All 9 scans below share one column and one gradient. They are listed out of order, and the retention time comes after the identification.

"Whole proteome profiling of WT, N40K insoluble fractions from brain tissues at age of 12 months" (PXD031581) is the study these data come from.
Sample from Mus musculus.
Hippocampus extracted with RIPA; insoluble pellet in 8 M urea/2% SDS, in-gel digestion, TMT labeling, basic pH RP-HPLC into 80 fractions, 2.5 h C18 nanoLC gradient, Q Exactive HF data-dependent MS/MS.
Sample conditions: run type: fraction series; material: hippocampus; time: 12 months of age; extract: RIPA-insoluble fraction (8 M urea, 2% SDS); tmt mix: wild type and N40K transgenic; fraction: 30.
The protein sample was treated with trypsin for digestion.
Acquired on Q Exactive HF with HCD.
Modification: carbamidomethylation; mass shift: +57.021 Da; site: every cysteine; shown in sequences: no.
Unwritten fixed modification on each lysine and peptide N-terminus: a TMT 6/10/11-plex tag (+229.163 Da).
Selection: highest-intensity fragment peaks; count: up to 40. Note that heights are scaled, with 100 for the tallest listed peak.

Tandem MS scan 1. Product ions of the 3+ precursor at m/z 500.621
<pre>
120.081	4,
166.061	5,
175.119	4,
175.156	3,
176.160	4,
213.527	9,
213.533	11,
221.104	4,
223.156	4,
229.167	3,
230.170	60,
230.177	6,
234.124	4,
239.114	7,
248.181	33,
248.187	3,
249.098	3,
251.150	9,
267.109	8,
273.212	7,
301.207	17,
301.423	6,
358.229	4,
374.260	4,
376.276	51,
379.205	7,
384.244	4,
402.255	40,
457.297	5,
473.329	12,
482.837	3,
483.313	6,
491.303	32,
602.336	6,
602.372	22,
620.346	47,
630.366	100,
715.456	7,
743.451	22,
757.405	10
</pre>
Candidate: ATVELHEDK (confidence 0.99)
Assignments:
| m/z | ion |
|---|---|
| 376.276 | y1+ |
| 491.303 | y2+ |
| 620.346 | y3+ |
| 757.405 | y4+ |
| 379.205 | y4++ |
| 301.207 | b1+ |
| 402.255 | b2+ |
| 630.366 | b4+ |
| 743.451 | b5+ |
| 602.336 | y3-H2O+ |
| 384.244 | b2-H2O+ |
| 483.313 | b3-H2O+ |
| 273.212 | a1+ |
| 374.260 | a2+ |
| 473.329 | a3+ |
| 602.372 | a4+ |
| 715.456 | a5+ |
| 223.156 | int(LH-CO) |
| 239.114 | int(HE-CO) |
| 249.098 | int(HE-H2O) |
| 251.150 | int(LH) |
| 267.109 | int(HE) |
| 230.170 | intact tag |
tR = 29.3 min

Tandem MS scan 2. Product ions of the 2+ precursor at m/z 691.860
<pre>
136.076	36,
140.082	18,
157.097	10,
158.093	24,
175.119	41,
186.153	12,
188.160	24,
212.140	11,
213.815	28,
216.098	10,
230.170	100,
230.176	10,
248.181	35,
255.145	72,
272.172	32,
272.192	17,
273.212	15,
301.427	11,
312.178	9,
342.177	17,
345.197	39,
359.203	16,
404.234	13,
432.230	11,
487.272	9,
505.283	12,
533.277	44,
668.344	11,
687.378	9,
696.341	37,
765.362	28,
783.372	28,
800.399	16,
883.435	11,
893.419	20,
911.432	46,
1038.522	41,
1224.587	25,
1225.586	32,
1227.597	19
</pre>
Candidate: DSTYSQLSPR (confidence 0.99)
Assignments:
| m/z | ion |
|---|---|
| 175.119 | y1+ |
| 272.172 | y2+ |
| 359.203 | y3+ |
| 687.378 | y6+ |
| 1038.522 | y9+ |
| 345.197 | b1+ |
| 432.230 | b2+ |
| 533.277 | b3+ |
| 696.341 | b4+ |
| 783.372 | b5+ |
| 911.432 | b6+ |
| 158.093 | y1-NH3+ |
| 255.145 | y2-NH3+ |
| 342.177 | y3-NH3+ |
| 765.362 | b5-H2O+ |
| 893.419 | b6-H2O+ |
| 404.234 | a2+ |
| 505.283 | a3+ |
| 668.344 | a4+ |
| 883.435 | a6+ |
| 216.098 | int(SQ) |
| 136.076 | imm. Y |
| 230.170 | intact tag |
tR = 27.6 min

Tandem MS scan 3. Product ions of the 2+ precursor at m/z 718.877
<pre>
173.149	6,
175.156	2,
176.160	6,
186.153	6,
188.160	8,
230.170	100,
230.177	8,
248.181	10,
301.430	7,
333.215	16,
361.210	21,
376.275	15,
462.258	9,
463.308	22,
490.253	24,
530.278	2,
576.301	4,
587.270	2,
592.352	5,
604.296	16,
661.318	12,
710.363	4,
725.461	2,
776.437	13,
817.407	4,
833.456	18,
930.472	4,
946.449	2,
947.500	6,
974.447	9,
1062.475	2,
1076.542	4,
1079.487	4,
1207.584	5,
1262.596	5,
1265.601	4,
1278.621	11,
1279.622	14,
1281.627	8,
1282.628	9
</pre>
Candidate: MENGPSESK (confidence 0.90)
Assignments:
| m/z | ion |
|---|---|
| 376.275 | y1+ |
| 463.308 | y2+ |
| 592.352 | y3+ |
| 776.437 | y5+ |
| 833.456 | y6+ |
| 947.500 | y7+ |
| 1076.542 | y8+ |
| 361.210 | b1+ |
| 490.253 | b2+ |
| 604.296 | b3+ |
| 661.318 | b4+ |
| 974.447 | b7+ |
| 930.472 | y7-NH3+ |
| 587.270 | b3-NH3+ |
| 333.215 | a1+ |
| 462.258 | a2+ |
| 576.301 | a3+ |
| 946.449 | a7+ |
| 710.363 | precursor-NH3++ |
| 230.170 | intact tag |
tR = 23.3 min

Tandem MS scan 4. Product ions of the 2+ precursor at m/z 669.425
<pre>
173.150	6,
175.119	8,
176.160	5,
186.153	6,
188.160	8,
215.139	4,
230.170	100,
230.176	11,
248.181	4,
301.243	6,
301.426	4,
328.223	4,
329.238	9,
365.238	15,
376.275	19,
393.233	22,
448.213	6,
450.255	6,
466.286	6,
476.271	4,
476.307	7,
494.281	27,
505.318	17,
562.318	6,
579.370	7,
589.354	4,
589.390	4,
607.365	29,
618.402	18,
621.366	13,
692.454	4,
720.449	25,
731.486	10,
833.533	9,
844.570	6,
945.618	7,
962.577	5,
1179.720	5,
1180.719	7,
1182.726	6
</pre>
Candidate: YTLLLEK (confidence 0.99)
Assignments:
| m/z | ion |
|---|---|
| 376.275 | y1+ |
| 505.318 | y2+ |
| 618.402 | y3+ |
| 731.486 | y4+ |
| 844.570 | y5+ |
| 945.618 | y6+ |
| 393.233 | b1+ |
| 494.281 | b2+ |
| 607.365 | b3+ |
| 720.449 | b4+ |
| 833.533 | b5+ |
| 962.577 | b6+ |
| 476.271 | b2-H2O+ |
| 589.354 | b3-H2O+ |
| 365.238 | a1+ |
| 466.286 | a2+ |
| 579.370 | a3+ |
| 692.454 | a4+ |
| 215.139 | int(TL) |
| 328.223 | int(TLL) |
| 230.170 | intact tag |
tR = 82.0 min

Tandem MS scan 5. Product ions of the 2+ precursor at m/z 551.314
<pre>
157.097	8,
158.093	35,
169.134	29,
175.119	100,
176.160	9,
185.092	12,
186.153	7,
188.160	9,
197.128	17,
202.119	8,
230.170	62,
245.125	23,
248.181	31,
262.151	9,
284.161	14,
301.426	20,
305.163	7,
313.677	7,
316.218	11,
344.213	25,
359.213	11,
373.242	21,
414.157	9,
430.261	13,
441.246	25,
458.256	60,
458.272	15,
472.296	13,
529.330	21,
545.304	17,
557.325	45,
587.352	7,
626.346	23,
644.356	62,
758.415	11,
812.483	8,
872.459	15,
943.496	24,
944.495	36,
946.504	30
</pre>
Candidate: NNVSPVSR (confidence 0.99)
Assignments:
| m/z | ion |
|---|---|
| 175.119 | y1+ |
| 262.151 | y2+ |
| 458.272 | y4+ |
| 545.304 | y5+ |
| 758.415 | y7+ |
| 344.213 | b1+ |
| 458.256 | b2+ |
| 557.325 | b3+ |
| 644.356 | b4+ |
| 158.093 | y1-NH3+ |
| 245.125 | y2-NH3+ |
| 441.246 | y4-NH3+ |
| 626.346 | b4-H2O+ |
| 316.218 | a1+ |
| 430.261 | a2+ |
| 529.330 | a3+ |
| 157.097 | int(SP-CO) |
| 169.134 | int(PV-CO) |
| 185.092 | int(SP) |
| 197.128 | int(PV) |
| 284.161 | int(VSP) |
| 230.170 | intact tag |
tR = 18.4 min

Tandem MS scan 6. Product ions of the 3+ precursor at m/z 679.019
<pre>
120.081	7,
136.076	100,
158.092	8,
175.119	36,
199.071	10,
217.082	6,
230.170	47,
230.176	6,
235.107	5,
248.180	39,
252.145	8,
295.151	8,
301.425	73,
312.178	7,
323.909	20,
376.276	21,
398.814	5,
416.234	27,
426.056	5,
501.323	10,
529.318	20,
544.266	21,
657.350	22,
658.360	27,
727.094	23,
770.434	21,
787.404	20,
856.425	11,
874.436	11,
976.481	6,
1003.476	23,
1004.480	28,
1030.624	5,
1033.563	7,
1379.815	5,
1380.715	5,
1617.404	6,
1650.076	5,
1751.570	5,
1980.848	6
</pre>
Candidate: GEIEESEYVLITMHR (confidence 0.99)
Assignments:
| m/z | ion |
|---|---|
| 175.119 | y1+ |
| 312.178 | y2+ |
| 544.266 | y4+ |
| 657.350 | y5+ |
| 770.434 | y6+ |
| 416.234 | b2+ |
| 529.318 | b3+ |
| 658.360 | b4+ |
| 787.404 | b5+ |
| 874.436 | b6+ |
| 1003.476 | b7+ |
| 158.092 | y1-NH3+ |
| 295.151 | y2-NH3+ |
| 856.425 | b6-H2O+ |
| 501.323 | a3+ |
| 199.071 | int(ES-H2O) |
| 217.082 | int(ES) |
| 136.076 | imm. Y |
| 230.170 | intact tag |
| 1004.480 | b7+ iso1 |
tR = 80.0 min

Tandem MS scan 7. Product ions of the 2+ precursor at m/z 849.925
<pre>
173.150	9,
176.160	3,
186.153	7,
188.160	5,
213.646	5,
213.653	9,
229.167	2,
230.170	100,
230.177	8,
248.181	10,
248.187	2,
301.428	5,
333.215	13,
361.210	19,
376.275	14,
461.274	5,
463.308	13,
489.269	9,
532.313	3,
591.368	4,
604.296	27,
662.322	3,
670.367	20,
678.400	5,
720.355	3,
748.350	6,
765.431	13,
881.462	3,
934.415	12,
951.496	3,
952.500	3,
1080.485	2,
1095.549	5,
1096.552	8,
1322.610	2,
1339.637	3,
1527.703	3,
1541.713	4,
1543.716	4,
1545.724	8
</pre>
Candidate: MQDGSADSSQSK (confidence 0.99)
Assignments:
| m/z | ion |
|---|---|
| 376.275 | y1+ |
| 463.308 | y2+ |
| 591.368 | y3+ |
| 678.400 | y4+ |
| 765.431 | y5+ |
| 951.496 | y7+ |
| 1095.549 | y9+ |
| 361.210 | b1+ |
| 489.269 | b2+ |
| 604.296 | b3+ |
| 748.350 | b5+ |
| 934.415 | b7+ |
| 333.215 | a1+ |
| 461.274 | a2+ |
| 720.355 | a5+ |
| 230.170 | intact tag |
| 952.500 | y7+ iso1 |
tR = 20.0 min

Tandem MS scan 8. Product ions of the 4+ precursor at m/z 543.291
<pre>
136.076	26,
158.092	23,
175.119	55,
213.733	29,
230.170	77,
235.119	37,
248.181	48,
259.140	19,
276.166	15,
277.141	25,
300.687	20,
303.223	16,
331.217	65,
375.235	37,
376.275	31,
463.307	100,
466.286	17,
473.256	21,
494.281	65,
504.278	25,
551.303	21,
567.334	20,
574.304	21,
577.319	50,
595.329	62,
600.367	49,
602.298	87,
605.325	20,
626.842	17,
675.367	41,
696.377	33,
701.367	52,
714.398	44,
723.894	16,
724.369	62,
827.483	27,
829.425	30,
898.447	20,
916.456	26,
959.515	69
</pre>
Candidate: TYTEPPHRPVSATEVTR (confidence 0.99)
Assignments:
| m/z | ion |
|---|---|
| 175.119 | y1+ |
| 276.166 | y2+ |
| 375.235 | y3+ |
| 504.278 | y4+ |
| 605.325 | y5+ |
| 959.515 | y9+ |
| 626.842 | y11++ |
| 675.367 | y12++ |
| 723.894 | y13++ |
| 331.217 | b1+ |
| 494.281 | b2+ |
| 595.329 | b3+ |
| 724.369 | b4+ |
| 158.092 | y1-NH3+ |
| 259.140 | y2-NH3+ |
| 577.319 | b3-H2O+ |
| 303.223 | a1+ |
| 466.286 | a2+ |
| 567.334 | a3+ |
| 696.377 | a4+ |
| 235.119 | int(PH) |
| 136.076 | imm. Y |
| 230.170 | intact tag |
tR = 26.1 min

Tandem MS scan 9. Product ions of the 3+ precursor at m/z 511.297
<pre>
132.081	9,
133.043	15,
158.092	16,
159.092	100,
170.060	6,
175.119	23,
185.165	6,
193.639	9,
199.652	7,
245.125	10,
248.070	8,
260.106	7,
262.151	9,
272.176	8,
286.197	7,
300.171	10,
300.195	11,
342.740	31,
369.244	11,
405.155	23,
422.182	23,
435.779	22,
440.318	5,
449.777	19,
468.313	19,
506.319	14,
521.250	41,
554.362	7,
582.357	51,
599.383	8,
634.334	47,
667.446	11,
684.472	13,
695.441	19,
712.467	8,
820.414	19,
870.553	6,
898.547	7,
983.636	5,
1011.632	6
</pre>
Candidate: RVNLWLVCSR (confidence 0.99)
Assignments:
| m/z | ion |
|---|---|
| 175.119 | y1+ |
| 262.151 | y2+ |
| 422.182 | y3+ |
| 521.250 | y4+ |
| 634.334 | y5+ |
| 820.414 | y6+ |
| 193.639 | b1++ |
| 599.383 | b3+ |
| 300.195 | b3++ |
| 712.467 | b4+ |
| 898.547 | b5+ |
| 449.777 | b5++ |
| 1011.632 | b6+ |
| 506.319 | b6++ |
| 158.092 | y1-NH3+ |
| 245.125 | y2-NH3+ |
| 405.155 | y3-NH3+ |
| 468.313 | b2-NH3+ |
| 582.357 | b3-NH3+ |
| 695.441 | b4-NH3+ |
| 684.472 | a4+ |
| 870.553 | a5+ |
| 983.636 | a6+ |
| 248.070 | int(CS) |
| 260.106 | int(VC) |
| 272.176 | int(LW-CO) |
| 300.171 | int(LW) |
| 133.043 | imm. C(cam) |
| 159.092 | imm. W |
tR = 63.1 min